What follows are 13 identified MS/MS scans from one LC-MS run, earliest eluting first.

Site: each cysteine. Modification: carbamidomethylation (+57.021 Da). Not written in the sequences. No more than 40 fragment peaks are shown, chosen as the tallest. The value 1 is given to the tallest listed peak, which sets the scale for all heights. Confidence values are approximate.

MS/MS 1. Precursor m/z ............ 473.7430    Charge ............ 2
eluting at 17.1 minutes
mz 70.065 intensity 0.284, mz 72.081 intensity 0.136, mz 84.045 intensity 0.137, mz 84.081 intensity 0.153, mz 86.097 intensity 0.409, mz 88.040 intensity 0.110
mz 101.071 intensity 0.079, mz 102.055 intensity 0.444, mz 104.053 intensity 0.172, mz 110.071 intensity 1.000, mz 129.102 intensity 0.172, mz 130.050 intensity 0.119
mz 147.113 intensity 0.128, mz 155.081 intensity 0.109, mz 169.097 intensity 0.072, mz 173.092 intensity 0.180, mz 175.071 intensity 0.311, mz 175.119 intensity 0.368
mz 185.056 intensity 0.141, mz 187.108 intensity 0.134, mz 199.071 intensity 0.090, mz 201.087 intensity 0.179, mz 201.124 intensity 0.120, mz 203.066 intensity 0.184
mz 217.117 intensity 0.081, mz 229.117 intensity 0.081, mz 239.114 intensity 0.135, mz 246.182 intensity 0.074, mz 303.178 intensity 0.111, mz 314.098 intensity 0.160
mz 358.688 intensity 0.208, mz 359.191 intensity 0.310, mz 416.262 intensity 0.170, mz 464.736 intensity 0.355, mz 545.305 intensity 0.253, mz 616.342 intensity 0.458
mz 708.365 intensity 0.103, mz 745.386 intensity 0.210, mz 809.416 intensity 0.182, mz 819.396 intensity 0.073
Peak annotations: y1 +R (175.119), y5 (708.365), y6 +T (809.416), b2 +HT (239.114), p-18^2 (464.736), Imm-E-18 (84.045), Imm-L/I (86.097), Imm-Q (101.071), Imm-E (102.055), Imm-H (110.071)
Peptide call: HTELQYR (prob. 0.85)
Likely interfering peptide: DSEAELQR, charge 2, m/z 474.22; its peaks: b2 (203.066), y2 (303.178), y3 (416.262), y4 (545.305), y5 (616.342), y6 (745.386)

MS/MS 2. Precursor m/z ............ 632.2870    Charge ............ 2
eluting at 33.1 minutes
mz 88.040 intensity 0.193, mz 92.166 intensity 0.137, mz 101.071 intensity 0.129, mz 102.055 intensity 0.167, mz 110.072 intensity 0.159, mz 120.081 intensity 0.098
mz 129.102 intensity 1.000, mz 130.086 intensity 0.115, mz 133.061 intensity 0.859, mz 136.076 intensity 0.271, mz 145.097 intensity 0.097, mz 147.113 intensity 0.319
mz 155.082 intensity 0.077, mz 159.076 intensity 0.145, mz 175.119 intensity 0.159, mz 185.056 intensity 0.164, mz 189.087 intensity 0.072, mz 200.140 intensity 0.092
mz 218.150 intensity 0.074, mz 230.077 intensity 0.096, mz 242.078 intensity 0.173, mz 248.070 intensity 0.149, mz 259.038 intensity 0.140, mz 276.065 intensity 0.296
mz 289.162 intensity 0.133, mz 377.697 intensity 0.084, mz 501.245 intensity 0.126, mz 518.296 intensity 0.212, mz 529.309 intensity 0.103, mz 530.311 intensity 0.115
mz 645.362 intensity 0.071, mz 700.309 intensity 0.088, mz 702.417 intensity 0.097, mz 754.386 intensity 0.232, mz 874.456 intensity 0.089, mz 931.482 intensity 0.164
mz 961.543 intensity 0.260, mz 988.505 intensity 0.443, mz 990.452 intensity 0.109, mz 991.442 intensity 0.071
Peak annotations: y1 +K (147.113), y5 (518.296), y7 +AL (702.417), y9 +GD (874.456), y10 +G (931.482), y11 +G (988.505), b2 +DC (276.065), y1-18 (129.102), y1-17 (130.086), a1 (88.040), a2 (248.070), int. GGD (230.077)
Peptide call: DCGGGDALSNGIK (prob. 0.99)

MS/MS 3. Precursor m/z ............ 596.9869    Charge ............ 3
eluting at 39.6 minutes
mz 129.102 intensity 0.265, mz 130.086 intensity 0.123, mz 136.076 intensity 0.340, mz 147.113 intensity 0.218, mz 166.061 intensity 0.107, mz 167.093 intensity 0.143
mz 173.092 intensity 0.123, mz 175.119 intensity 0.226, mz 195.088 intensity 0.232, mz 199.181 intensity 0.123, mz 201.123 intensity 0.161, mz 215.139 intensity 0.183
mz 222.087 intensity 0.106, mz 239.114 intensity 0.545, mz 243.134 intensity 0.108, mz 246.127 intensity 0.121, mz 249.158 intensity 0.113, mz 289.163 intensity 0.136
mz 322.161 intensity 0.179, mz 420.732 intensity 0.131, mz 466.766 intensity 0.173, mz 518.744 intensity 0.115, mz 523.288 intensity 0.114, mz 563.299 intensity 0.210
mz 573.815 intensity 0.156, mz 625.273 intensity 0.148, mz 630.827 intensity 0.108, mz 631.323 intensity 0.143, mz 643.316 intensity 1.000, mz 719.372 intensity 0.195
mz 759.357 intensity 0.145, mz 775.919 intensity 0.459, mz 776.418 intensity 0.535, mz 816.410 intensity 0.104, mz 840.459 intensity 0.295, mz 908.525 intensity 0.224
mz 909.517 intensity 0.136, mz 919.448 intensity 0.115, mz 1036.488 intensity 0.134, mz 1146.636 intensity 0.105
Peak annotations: y1 +R (175.119), y2 +N (289.163), y5 +PQE (643.316), y5^2 (322.161), y12^2 (719.372), y13^2 +L (775.919), y14^3 +H (563.299), b2 +TH (239.114), b8^2 (466.766), b10 +VD (1146.636), b10^2 (573.815), y13^2 13C (776.418)
Peptide call: THLDRPLVVDPQENR (prob. 0.90)

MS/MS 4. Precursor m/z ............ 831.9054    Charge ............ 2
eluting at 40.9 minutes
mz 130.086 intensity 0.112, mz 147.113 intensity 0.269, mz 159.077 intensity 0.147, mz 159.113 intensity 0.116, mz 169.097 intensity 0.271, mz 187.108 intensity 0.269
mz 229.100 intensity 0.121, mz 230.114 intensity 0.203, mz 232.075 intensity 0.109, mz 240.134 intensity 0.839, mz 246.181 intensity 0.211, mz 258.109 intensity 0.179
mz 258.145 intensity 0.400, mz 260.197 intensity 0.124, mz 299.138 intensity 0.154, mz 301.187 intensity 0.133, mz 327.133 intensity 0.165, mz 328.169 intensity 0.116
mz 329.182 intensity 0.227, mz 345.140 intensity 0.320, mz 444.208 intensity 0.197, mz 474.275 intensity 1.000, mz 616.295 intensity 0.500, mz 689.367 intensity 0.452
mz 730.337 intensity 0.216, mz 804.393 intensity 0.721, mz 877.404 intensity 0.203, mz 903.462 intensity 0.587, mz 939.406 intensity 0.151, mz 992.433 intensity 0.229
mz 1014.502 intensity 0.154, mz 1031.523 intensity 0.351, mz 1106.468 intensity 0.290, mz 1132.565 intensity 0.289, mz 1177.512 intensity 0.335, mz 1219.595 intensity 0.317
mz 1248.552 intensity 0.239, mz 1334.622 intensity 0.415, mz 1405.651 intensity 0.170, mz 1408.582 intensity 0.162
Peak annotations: y1 +K (147.113), y2 +V (246.181), y4 +PM (474.275), y7 +GGT (689.367), y8 +D (804.393), y9 +V (903.462), y10 +Q (1031.523), y11 +T (1132.565), y12 +S (1219.595), y13 +D (1334.622), y14 +A (1405.651), b2 +VS (187.108), b3 +A (258.145), b4 +A (329.182), b5 +D (444.208), y1-17 (130.086), y15-17^2 (730.337), b2-18 (169.097), b3-18 (240.134), a2 (159.113), a4 (301.187), int. SA (159.077), int. PM (229.100), int. TQ (230.114), int. AAD (258.109), int. PMV (328.169), int. SAAD (345.140)
Peptide call: VSAADSTQVDGGTPMVK (prob. 0.99)

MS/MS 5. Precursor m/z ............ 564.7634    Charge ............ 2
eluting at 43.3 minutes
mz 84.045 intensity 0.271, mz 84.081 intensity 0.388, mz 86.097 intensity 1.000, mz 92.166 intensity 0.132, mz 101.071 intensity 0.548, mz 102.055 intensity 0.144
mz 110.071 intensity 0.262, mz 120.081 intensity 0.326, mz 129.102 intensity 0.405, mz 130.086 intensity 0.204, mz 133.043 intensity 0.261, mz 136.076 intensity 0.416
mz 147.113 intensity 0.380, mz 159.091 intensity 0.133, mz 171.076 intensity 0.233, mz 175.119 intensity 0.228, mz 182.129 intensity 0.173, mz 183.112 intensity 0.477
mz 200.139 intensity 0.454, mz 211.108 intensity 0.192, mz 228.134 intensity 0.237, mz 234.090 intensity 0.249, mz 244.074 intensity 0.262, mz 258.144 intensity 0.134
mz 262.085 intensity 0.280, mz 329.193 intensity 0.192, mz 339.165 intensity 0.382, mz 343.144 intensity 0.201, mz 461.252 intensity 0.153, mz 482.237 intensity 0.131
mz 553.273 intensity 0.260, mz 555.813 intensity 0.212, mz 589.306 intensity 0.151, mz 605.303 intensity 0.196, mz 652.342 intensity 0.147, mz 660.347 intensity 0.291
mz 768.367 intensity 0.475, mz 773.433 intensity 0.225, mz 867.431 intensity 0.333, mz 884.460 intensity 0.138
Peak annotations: y1 +R (175.119), y3 +GP (329.193), y5 +FE (605.303), y6 +Y (768.367), y7 +V (867.431), b2 +CT (262.085), b2-18 (244.074), b3-18 (343.144), a1 (133.043), a2 (234.090), Imm-E-18 (84.045), Imm-E (102.055), Imm-F (120.081), Imm-Y (136.076)
Peptide call: CTVYFEGPR (prob. 0.99)
Likely interfering peptide: QVQLAQWQK, charge 2, m/z 564.81; its peaks: y1 (147.113), b2 (228.134), y3 (461.252), y4 (589.306), y5 (660.347), y6 (773.433)

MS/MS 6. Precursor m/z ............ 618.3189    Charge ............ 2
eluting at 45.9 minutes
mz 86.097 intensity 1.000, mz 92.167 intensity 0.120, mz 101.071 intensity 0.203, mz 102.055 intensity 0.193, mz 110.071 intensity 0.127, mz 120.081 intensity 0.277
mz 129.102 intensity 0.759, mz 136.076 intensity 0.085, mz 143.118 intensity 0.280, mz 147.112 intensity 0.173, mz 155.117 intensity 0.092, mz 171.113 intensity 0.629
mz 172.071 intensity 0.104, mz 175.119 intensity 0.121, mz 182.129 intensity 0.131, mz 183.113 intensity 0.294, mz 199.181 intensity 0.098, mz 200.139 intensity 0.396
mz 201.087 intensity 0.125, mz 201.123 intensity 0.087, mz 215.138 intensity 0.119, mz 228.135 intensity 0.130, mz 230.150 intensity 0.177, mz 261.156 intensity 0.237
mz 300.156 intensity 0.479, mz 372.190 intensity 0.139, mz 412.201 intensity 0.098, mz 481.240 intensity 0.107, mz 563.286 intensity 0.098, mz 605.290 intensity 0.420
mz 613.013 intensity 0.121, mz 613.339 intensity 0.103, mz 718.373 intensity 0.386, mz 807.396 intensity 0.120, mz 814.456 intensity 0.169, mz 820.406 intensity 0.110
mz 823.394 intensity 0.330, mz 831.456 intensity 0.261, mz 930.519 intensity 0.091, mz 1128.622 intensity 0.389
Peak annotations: y1 +K (147.112), y2 +N (261.156), y5 +SQE (605.290), b6 (718.373), y1-18 (129.102), y3-18 (372.190), b5-18 (613.339), Imm-L/I (86.097), Imm-Q (101.071), Imm-E (102.055)
Peptide call: KLEM(+15.99)LSQENK (prob. 0.90)

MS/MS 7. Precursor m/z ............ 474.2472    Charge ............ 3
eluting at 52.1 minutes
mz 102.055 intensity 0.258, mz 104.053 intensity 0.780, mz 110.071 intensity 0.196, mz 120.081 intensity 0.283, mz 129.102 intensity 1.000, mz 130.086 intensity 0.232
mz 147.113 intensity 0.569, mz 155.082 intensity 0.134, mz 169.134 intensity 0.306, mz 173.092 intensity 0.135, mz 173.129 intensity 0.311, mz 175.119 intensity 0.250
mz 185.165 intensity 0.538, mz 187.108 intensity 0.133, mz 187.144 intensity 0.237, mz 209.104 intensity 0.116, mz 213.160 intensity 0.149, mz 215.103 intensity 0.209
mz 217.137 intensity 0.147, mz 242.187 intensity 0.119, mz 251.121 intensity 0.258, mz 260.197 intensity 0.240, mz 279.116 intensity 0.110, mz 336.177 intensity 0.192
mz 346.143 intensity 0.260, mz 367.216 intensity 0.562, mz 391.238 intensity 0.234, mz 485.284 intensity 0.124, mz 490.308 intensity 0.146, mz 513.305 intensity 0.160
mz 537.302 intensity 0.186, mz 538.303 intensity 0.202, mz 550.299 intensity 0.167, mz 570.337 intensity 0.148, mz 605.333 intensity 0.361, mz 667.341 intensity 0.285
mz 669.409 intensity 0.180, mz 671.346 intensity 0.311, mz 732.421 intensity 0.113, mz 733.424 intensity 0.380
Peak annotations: y1 +K (147.113), y2 +I (260.197), y3 +M (391.238), y4 +V (490.308), y5 +D (605.333), y1-18 (129.102), y1-17 (130.086), y2-18 (242.187), b5-18 (538.303), b6-18 (667.341), a1 (102.055), a2 (173.092), int. MDV (346.143), Imm-M (104.053)
Peptide call: EALKNEMDVMIK (prob. 0.90)

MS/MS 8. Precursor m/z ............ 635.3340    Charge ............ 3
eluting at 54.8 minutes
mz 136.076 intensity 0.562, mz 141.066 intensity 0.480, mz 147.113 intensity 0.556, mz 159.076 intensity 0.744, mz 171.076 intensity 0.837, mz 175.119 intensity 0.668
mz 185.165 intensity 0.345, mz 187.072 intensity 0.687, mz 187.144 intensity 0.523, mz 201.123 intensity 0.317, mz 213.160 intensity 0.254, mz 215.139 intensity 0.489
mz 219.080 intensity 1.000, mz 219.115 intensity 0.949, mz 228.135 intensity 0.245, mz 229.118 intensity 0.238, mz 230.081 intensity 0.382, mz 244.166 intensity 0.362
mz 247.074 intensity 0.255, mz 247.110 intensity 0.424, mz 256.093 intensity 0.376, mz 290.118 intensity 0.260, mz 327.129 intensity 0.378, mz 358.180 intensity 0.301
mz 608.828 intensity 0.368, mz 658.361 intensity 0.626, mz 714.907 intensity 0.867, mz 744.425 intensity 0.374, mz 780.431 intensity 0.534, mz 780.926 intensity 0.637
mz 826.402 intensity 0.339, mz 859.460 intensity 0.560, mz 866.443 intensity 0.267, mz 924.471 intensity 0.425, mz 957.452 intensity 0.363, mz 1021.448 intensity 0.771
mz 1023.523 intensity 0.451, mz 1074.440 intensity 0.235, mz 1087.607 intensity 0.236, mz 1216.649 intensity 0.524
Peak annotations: y1 +R (175.119), y6 (744.425), y9 +NTK (1087.607), y10 +E (1216.649), y10^2 (608.828), y11^2 +V (658.361), y12^2 +L (714.907), y13^2 +M (780.431), y15^2 +SA (859.460), b2 +GE (187.072), b3-18 (256.093), b4-18 (327.129), a2 (159.076), int. SAM (290.118), y13^2 13C (780.926)
Peptide call: GESAMLVENTKEEVIVR (prob. 0.99)

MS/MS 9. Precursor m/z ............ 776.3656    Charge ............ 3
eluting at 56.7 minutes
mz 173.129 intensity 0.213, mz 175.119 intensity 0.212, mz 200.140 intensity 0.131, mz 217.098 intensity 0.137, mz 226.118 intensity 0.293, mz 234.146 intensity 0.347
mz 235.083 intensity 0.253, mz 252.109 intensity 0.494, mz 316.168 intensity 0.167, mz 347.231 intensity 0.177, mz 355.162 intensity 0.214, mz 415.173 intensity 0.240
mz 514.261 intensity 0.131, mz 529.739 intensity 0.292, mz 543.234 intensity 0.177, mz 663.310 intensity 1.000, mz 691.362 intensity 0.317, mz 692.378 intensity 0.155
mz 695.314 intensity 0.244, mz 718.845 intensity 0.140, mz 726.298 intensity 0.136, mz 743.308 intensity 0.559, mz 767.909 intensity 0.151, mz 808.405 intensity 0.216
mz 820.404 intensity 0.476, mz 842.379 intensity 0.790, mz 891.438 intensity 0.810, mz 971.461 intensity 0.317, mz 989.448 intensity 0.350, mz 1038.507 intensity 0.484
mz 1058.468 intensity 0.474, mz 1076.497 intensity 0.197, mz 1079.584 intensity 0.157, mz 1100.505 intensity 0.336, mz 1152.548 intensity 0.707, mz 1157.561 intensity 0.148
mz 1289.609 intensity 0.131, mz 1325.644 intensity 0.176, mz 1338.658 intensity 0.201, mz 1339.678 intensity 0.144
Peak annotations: y6 (691.362), y7 +E (820.404), y8 +A (891.438), y9 +F (1038.507), y10 +N (1152.548), y12 +SV (1338.658), b2 +NH (252.109), b3 +Y (415.173), b4 +Q (543.234), b6 +AE (743.308), b7 +V (842.379), b8 +F (989.448), b9 +S (1076.497), b11 +VN (1289.609), b12^2 +F (718.845), b2-17 (235.083), b6-17 (726.298), b9-18 (1058.468), b9-18^2 (529.739), int. AK (200.140)
Peptide call: NHYQAEVFSVNFAESEEAKK (prob. 0.99)

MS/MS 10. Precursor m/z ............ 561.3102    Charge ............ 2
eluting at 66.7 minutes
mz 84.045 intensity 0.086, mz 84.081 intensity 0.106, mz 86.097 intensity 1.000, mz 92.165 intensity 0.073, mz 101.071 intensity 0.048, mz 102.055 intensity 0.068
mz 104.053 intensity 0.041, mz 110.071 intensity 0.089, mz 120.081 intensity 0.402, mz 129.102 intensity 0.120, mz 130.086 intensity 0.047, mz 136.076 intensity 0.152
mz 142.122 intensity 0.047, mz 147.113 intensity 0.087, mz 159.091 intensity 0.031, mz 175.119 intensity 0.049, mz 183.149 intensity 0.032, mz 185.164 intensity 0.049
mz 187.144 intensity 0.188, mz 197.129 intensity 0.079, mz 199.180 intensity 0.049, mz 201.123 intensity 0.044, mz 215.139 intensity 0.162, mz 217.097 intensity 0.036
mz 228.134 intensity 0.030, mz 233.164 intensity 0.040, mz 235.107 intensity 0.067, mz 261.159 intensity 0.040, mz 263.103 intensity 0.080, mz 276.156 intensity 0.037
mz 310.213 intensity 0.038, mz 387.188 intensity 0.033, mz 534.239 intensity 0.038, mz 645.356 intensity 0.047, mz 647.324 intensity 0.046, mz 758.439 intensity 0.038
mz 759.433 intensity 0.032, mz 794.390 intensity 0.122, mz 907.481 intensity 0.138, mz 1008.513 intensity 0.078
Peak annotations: y1 +K (147.113), y2 +E (276.156), y4 +EE (534.239), y5 +L (647.324), y6 +F (794.390), y7 +L (907.481), y8 +T (1008.513), b2 +IT (215.139), y1-18 (129.102), y1-17 (130.086), y3-18 (387.188), b2-18 (197.129), b3-18 (310.213), a2 (187.144), int. LF-28 (233.164), int. LF (261.159), Imm-E-18 (84.045), Imm-K-17 (84.081), Imm-L/I (86.097), Imm-E (102.055), Imm-F (120.081)
Peptide call: ITLFLEEEK (prob. 0.99)

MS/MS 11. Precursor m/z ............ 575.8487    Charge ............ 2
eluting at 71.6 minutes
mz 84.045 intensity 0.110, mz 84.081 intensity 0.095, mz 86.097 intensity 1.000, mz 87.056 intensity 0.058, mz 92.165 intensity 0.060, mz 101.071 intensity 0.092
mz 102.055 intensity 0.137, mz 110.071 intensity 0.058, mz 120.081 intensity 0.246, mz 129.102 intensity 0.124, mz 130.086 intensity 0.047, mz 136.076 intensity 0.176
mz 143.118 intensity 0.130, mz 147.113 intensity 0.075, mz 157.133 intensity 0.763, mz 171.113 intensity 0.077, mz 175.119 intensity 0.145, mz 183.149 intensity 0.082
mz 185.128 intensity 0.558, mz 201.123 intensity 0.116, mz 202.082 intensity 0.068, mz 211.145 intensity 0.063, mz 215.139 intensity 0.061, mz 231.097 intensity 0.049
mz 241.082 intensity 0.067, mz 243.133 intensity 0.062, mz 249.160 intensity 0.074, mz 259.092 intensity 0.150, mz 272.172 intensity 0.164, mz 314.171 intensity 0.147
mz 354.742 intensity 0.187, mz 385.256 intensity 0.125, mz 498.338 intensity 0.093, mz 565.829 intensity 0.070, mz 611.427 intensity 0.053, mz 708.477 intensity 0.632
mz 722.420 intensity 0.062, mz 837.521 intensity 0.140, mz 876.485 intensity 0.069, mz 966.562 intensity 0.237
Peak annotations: y1 +R (175.119), y2 +P (272.172), y3 +L (385.256), y4 +L (498.338), y5 +L (611.427), y6 +P (708.477), y6^2 (354.742), y7 +E (837.521), y8 +E (966.562), b2 +AL (185.128), b3 +E (314.171), a2 (157.133), int. PL-28 (183.149), int. PL (211.145), int. LE-28 (215.139), int. EE-28 (231.097), int. EE-18 (241.082), int. LE (243.133), int. EE (259.092), Imm-E-18 (84.045), Imm-L/I (86.097), Imm-E (102.055)
Peptide call: ALEEPLLLPR (prob. 0.99)

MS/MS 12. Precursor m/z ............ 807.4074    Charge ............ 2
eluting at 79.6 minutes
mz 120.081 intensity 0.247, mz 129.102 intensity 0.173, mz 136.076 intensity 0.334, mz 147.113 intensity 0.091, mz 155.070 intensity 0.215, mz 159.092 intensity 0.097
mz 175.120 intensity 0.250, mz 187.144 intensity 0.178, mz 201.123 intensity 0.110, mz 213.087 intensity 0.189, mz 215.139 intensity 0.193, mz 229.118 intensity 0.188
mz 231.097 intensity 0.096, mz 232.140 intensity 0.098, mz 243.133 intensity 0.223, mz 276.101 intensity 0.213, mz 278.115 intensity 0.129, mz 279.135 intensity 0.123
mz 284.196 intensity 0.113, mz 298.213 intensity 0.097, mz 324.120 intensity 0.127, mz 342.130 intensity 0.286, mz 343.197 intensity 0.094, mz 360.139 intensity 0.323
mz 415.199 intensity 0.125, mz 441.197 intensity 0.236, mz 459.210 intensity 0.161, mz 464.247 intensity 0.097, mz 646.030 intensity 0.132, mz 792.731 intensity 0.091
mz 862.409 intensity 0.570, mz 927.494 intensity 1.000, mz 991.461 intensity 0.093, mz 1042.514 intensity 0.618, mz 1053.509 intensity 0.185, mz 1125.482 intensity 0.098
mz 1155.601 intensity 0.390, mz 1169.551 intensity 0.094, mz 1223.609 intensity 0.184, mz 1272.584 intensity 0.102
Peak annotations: y1 +R (175.120), y2 +G (232.140), y8 (927.494), y8^2 (464.247), y9 +D (1042.514), y10 +I (1155.601), b2 +ET (231.097), b3 +E (360.139), b4 +V (459.210), b2-18 (213.087), b3-18 (342.130), b4-18 (441.197), int. EV-28 (201.123), int. LE-28 (215.139), int. EV (229.118), int. LE (243.133)
Peptide call: ETEVIDPQDLLEGR (prob. 0.99)

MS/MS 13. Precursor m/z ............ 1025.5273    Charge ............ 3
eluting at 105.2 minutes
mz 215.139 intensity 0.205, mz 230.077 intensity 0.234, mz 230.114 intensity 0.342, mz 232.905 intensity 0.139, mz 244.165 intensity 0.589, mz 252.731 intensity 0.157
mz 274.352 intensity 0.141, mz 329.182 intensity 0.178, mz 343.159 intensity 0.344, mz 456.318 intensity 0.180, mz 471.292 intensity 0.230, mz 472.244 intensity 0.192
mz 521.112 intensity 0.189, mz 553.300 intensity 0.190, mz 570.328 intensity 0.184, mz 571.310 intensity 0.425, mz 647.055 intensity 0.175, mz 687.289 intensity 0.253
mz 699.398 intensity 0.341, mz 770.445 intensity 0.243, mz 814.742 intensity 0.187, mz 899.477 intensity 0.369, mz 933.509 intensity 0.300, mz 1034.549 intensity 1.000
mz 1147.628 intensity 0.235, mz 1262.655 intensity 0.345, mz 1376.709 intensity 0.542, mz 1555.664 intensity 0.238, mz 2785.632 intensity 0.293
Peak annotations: y2 +PK (244.165), y4 +NL (471.292), y6 +DL (699.398), y7 +A (770.445), y8 +Y (933.509), y9 +T (1034.549), y10 +I (1147.628), y11 +D (1262.655), y12 +N (1376.709), b4 (472.244), b5 +V (571.310), b8 +QSL (899.477), b5-18 (553.300), a2 (215.139), int. ND (230.077), int. TQ (230.114), int. TQV (329.182), int. NDI (343.159)
Peptide call: EITQVQSLIQDTNDINDITYADLNLPK (prob. 0.90)

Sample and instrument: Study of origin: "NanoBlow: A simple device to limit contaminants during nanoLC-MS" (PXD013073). The sample was sourced from Mus musculus. Sample details: material: brain tryptic digest; dose: 100 ng peptide injected. Protease used: trypsin. The measurements used Q Exactive as the mass spectrometer and HCD for fragmentation.